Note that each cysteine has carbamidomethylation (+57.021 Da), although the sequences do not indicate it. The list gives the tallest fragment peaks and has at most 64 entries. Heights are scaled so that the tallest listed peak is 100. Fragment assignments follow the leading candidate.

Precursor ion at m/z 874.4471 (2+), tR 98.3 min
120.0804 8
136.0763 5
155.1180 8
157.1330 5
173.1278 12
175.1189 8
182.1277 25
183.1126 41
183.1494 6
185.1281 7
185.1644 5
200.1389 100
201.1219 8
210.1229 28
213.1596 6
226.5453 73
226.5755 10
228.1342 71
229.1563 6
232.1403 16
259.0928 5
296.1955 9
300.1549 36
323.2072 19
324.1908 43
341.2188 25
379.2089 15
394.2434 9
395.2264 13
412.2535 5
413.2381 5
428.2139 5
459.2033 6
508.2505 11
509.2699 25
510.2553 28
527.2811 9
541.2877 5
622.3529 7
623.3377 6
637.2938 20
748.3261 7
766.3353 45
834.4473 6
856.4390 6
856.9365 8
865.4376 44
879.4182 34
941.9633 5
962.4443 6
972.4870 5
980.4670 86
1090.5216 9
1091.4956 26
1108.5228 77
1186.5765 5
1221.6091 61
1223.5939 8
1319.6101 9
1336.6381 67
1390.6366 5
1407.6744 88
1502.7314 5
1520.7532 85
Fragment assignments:
  120.08 F immonium
  157.13 internal LA-CO
  175.12 y1
  185.13 internal LA
  185.16 internal VL-CO
  200.14 a2
  210.12 b2-H2O
  213.16 internal VL
  228.13 b2
  232.14 y2
  259.09 internal EE
  300.15 internal LAD
  323.21 b3-H2O
  324.19 b3-NH3
  341.22 b3
  379.21 y3
  394.24 b4-H2O
  395.23 b4-NH3
  412.25 b4
  413.24 internal LADL
  428.21 internal ADLQ
  508.25 y4
  509.27 b5-H2O
  510.26 b5-NH3
  527.28 b5
  622.35 b6-H2O
  623.34 b6-NH3
  637.29 y5
  748.33 y6-H2O
  766.34 y6
  865.44 precursor-H2O 2+
  879.42 y7
  980.47 y8
  1090.52 y9-H2O
  1091.50 y9-NH3
  1108.52 y9
  1221.61 y10
  1319.61 y11-NH3
  1336.64 y11
  1390.64 y12-NH3
  1407.67 y12
  1520.75 y13
Top candidate: QVLADLQTIEEEFGR 99%
PTMs: none; Error: +0.5 ppm; Share of listed intensity explained: 82%; Bond coverage: 13 of 14; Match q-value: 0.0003; Organism: Fervidobacterium changbaicum; Measured neutral mass: 1746.880 Da; Residues the ladder does not order: Q1-V2

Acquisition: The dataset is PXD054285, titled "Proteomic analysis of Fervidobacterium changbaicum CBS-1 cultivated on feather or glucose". Sample organism: Fervidobacterium changbaicum. Sample conditions: strain: CBS-1; genome: CP026721. Protease used: trypsin. Data were collected on Orbitrap Exploris 480.